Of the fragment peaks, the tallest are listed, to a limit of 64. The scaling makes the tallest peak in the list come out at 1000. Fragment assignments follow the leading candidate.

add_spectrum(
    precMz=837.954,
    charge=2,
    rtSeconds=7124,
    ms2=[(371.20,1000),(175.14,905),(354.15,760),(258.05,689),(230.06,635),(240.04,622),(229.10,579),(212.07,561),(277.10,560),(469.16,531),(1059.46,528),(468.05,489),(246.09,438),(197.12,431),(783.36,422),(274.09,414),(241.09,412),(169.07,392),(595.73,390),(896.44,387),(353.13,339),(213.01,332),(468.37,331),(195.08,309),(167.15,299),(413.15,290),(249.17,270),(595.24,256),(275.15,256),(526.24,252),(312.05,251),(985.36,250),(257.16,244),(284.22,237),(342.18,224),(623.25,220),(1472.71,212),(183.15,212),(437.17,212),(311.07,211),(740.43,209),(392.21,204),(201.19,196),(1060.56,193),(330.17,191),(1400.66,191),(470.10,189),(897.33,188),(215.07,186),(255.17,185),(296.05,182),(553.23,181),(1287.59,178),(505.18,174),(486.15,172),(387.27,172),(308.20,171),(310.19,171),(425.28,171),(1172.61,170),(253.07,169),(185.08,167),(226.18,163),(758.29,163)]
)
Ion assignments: 175.14 is y1; 274.09 is y2; 595.73 is y9(2+); 258.05 is b2; 486.15 is b4; 257.16 is y2-17; 1172.61 is y9-17; 1400.66 is y11-17; 240.04 is b2-18; 469.16 is b4-17; 1287.59 is b10-17; 230.06 is a2; 1472.71 is a12; 353.13 is b3-18 or y3-18; 354.15 is b3-17 or y3-17; 371.20 is y3 or b3; 470.10 is b4-17+i
Potential peptides:
1) QELDLYIC[Carbamidomethyl]LRPVR, probability 0.90
Modifications: carbamidomethylation on C8 | Elemental formula: C74H123N21O21S | Monoisotopic mass: 1673.8923 Da | Intensity explained: 37% | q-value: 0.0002 | From protein: Isocitrate dehydrogenase [NADP] (icd, P08200)

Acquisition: organism=Escherichia coli. The sample: material: cells. Digested with trypsin. Instrument | Orbitrap Fusion Lumos. Fragments were measured at unit resolution, so match them within 0.5 m/z.